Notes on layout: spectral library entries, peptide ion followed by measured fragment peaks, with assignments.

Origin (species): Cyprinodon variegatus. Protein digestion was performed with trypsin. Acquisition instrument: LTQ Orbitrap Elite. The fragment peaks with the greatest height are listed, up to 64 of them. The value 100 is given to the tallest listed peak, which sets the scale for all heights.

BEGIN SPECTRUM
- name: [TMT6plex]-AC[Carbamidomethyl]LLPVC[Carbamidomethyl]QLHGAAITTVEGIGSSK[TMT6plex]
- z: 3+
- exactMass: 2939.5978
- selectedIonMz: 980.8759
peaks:
1880.293 ... 13
1747.755 ... 11
1739.629 ... 11
1540.377 ... 9
1526.498 ... 9
1478.779 ... 39 b_11
1402.860 ... 9
1381.782 ... 9
1330.077 ... 9
1320.749 ... 11 y_11
1288.097 ... 8
1284.692 ... 20 b_9
1265.827 ... 11
1207.658 ... 15 y_10
1171.611 ... 13 b_8
1111.504 ... 8
1046.800 ... 8
1043.555 ... 19 b_7
1028.410 ... 8
940.895 ... 9
906.516 ... 7 y_7
897.623 ... 8
884.537 ... 8
883.523 ... 27 b_6
867.979 ... 7
817.637 ... 9
816.851 ... 7
811.430 ... 9
779.225 ... 7
777.467 ... 18 y_6
775.414 ... 12 b_12++
761.409 ... 7
750.549 ... 7
736.416 ... 16
724.227 ... 7
711.384 ... 18 b_10++
687.406 ... 100 b_4
679.777 ... 7
659.412 ... 7 a_4
658.503 ... 7
607.363 ... 17 y_4
594.382 ... 8
582.248 ... 7
574.322 ... 36 b_3
501.940 ... 8
463.308 ... 11 y_2
461.238 ... 23 b_2
429.089 ... 12
357.159 ... 12 internal-PVC[Carbamidomethyl]
315.616 ... 6
315.318 ... 6
308.173 ... 7 internal-LHG
301.208 ... 8 b_1
289.097 ... 12 internal-C[Carbamidomethyl]Q
273.210 ... 9 a_1
255.261 ... 30
255.249 ... 43
253.242 ... 35
251.247 ... 36
230.170 ... 25 intact tag
195.088 ... 11 internal-HG
178.064 ... 8
119.216 ... 8
110.071 ... 33 imm(H)
END SPECTRUM
Confidence in the match: firm, 99%

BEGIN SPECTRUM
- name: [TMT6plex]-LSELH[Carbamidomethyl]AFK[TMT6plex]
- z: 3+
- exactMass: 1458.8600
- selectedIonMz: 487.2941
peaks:
937.530 ... 3 b_6
866.493 ... 10 b_5
838.498 ... 8 a_5
822.504 ... 2
788.462 ... 10 y_4
684.382 ... 1
672.413 ... 22 b_4
644.418 ... 11 a_4
594.381 ... 25 y_3
559.329 ... 48 b_3
558.328 ... 1
541.317 ... 2 b_3-H2O
531.334 ... 15 a_3
523.344 ... 17 y_2
513.324 ... 1
430.287 ... 10 b_2
412.276 ... 2 b_2-H2O
402.291 ... 1 a_2
376.276 ... 10 y_1
343.254 ... 5 b_1
315.260 ... 3 a_1
308.172 ... 3 internal-LH[Carbamidomethyl]
280.177 ... 1 internal-LH[Carbamidomethyl]-CO
266.125 ... 5 internal-H[Carbamidomethyl]A
259.274 ... 6
257.268 ... 5
257.255 ... 6
255.261 ... 7
255.248 ... 33
253.254 ... 10
251.248 ... 32
238.130 ... 2 internal-H[Carbamidomethyl]A-CO
230.170 ... 15 intact tag
223.083 ... 2
221.160 ... 1
217.082 ... 1 internal-SE
186.153 ... 2
173.150 ... 2
168.090 ... 1
167.093 ... 100
END SPECTRUM
Confidence in the match: good, 90%